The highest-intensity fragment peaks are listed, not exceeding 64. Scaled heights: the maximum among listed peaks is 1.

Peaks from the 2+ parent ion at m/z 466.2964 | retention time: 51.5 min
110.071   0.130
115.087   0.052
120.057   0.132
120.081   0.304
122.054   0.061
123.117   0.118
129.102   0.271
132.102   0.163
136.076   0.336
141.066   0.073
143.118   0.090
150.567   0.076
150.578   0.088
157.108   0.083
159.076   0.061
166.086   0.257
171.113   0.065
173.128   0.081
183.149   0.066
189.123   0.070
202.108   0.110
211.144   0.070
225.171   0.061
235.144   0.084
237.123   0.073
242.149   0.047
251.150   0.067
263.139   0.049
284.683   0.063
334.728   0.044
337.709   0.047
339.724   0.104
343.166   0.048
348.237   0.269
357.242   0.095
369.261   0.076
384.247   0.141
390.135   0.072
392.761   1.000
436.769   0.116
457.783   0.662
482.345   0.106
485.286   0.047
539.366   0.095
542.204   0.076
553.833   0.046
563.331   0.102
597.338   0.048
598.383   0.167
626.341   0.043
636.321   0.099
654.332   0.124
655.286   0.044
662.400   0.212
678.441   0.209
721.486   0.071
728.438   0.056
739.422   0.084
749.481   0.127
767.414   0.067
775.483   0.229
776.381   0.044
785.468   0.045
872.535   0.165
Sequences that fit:
1. RLVIGRAF [confident, 99%]
PTMs: none | Elemental formula: C43H74N14O9 | Monoisotopic mass: 930.5763 Da | Precursor mass error: +2.1 ppm | Intensity explained: 35% | Backbone bonds with an ion: 7 of 7 | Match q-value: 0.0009 | Species: Homo sapiens | Observed mass: 930.578 Da | Order not shown by the fragments: none
Peak identities: 457.78 is precursor-NH3^2; 120.08 is imm(F); 348.24 is b6^2; 166.09 is y1; 775.48 is y7; 662.40 is y6; 678.44 is b6-NH3; 749.48 is b7-NH3; 482.35 is b4; 339.72 is b6-NH3^2; 563.33 is y5; 539.37 is b5; 369.26 is b3; 237.12 is y2

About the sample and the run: organism=Homo sapiens. Experimental condition: extract: HLA-I bound peptides (immunoprecipitation). Which protease was used? None; the peptides were measured undigested. The mass spectrometer used was Orbitrap Fusion Lumos, with HCD as the fragmentation method.